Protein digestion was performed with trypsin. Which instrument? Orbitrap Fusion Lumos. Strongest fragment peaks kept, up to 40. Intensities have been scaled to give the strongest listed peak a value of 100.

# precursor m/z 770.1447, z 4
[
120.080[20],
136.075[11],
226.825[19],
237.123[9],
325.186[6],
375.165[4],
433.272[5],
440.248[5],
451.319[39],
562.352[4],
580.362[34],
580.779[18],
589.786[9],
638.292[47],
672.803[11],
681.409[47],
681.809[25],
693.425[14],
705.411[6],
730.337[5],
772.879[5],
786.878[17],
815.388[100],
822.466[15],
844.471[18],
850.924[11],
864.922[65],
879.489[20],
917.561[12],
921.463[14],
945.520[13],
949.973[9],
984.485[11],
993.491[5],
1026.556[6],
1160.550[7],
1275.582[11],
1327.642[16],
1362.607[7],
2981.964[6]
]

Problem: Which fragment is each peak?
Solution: {"120.080": "Imm-F", "136.075": "Imm-Y", "451.319": "y1", "562.352": "y2-H2O", "580.362": "y2", "580.779": "b6²⁺", "638.292": "b7²⁺", "672.803": "b8-H2O²⁺", "681.409": "y3", "681.809": "b8²⁺", "730.337": "b9²⁺", "786.878": "b10²⁺", "815.388": "b11²⁺", "844.471": "y4", "864.922": "b12²⁺", "921.463": "b13²⁺", "945.520": "y5", "949.973": "b14²⁺", "984.485": "b15-H2O²⁺", "993.491": "b15²⁺", "1160.550": "b6", "1275.582": "b7", "1362.607": "b8"}

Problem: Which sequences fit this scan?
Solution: {"(+304.21)-YRYEEDN(+0.98)SPLGVIGSFTYTEK(+304.21)": 0.99}

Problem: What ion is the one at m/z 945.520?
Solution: mz=945.520; ion=y5; description=the last 5 residues (TYTEK), charge 1+

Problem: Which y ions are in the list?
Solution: y1, y2, y3, y4 and y5.